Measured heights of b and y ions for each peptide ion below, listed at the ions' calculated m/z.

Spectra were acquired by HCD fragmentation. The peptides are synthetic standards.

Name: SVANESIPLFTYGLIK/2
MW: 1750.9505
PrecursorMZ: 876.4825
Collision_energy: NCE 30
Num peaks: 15
147.113 8 y1
187.108 17 b2
258.145 10 b3
260.197 4 y2
430.302 5 y4
501.230 11 b5
588.262 5 b6
593.366 4 y5
694.413 4 y6
701.346 6 b7
841.482 7 y7
1051.619 100 y9
1164.703 6 y10
1251.735 18 y11
1380.777 5 y12

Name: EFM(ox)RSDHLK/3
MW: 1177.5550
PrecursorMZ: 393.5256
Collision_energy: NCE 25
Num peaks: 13
147.113 98 y1
199.132 64 y3^2
256.645 6 y4^2
260.197 48 y2
300.161 9 y5^2
378.212 93 y6^2
397.256 50 y3
451.729 100 y7^2
460.190 12 b7^2
512.283 22 y4
516.732 69 b8^2
525.263 69 y8^2
599.315 22 y5

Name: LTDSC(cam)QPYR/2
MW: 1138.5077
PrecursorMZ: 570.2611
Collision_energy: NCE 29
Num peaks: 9
175.119 24 y1
215.139 47 b2
435.235 38 y3
513.719 15 y8^2
563.294 15 y4
723.324 19 y5
810.356 43 y6
925.383 100 y7
1026.431 29 y8

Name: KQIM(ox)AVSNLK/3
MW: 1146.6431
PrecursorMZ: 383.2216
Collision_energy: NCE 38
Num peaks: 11
147.113 55 y1
257.161 13 b2
259.144 7 b4^2
260.197 42 y2
370.245 100 b3
374.240 12 y3
461.272 68 y4
517.280 10 b4
560.340 19 y5
588.317 8 b5
631.377 8 y6

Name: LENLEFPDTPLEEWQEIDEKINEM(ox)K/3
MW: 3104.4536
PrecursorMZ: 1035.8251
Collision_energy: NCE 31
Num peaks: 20
147.113 9 y1
243.134 46 b2
294.148 15 y2
357.177 100 b3
423.191 15 y3
470.261 16 b4
537.234 23 y4
599.304 13 b5
650.318 15 y5
746.372 13 b6
778.413 15 y6
907.455 11 y7
1022.482 24 y8
1023.988 26 y16^2
1132.025 11 y18^2
1135.566 8 y9
1180.552 32 y19^2
1254.086 17 y20^2
1264.609 12 y10
1318.607 9 y21^2

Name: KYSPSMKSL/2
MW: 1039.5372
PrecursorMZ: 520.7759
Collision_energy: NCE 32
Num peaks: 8
132.102 30 y1
219.134 66 y2
292.166 43 b2
347.229 31 y3
455.229 46 b8^2
662.354 29 y6
749.386 100 y7
912.450 56 y8

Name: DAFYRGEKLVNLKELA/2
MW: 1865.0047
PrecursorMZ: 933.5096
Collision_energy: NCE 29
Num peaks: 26
187.071 3 b2
203.139 1 y2
332.182 1 y3
334.140 5 b3
460.277 21 y4
484.235 1 b8^2
540.777 3 b9^2
573.361 4 y5
590.311 4 b10^2
647.333 6 b11^2
653.304 8 b5
687.404 8 y6
703.875 15 b12^2
767.922 68 b13^2
786.472 3 y7
832.444 96 b14^2
839.368 12 b7
875.996 15 y15^2
888.986 100 b15^2
899.556 1 y8
967.463 9 b8
1027.651 2 y9
1080.547 8 b9
1179.616 16 b10
1293.659 8 b11
1406.743 6 b12